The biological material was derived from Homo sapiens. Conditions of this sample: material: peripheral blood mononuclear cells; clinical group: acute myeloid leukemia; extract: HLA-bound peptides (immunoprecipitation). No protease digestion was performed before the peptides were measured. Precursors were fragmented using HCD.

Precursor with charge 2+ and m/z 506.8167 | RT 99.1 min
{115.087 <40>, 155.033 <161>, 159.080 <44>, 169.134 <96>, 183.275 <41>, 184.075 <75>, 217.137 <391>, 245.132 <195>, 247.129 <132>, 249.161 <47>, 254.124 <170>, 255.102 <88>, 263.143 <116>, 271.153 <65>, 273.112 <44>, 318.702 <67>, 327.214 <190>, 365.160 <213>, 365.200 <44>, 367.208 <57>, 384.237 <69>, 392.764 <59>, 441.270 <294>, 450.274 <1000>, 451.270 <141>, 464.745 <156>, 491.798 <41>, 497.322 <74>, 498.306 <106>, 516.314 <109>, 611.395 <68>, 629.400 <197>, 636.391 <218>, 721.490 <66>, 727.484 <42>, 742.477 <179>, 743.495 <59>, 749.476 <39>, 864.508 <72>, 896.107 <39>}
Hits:
1. NRLIRIDL: confident, 99%
Mods: none
Bond coverage: 6 of 7
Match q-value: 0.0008
Protein match: Fermitin family homolog 3 (FERMT3, Q86UX7)
Position in protein: 576-583
Protein's organism: Homo sapiens
Neutral mass: 1011.619 Da
Ions assigned: 247.13 is y2 +DL, 516.31 is y4 +RI, 629.40 is y5 +I, 742.48 is y6 +L, 271.15 is b2 +NR, 384.24 is b3 +L, 497.32 is b4 +I, 249.16 is b4^2+, 327.21 is b5^2+ +R, 441.27 is b7^2+ +ID, 611.40 is y5-18, 254.12 is b2-17, 367.21 is b3-17, 636.39 is b5-17, 318.70 is b5-17^2+, 749.48 is b6-17, 864.51 is b7-17, 498.31 is precursor-17^2+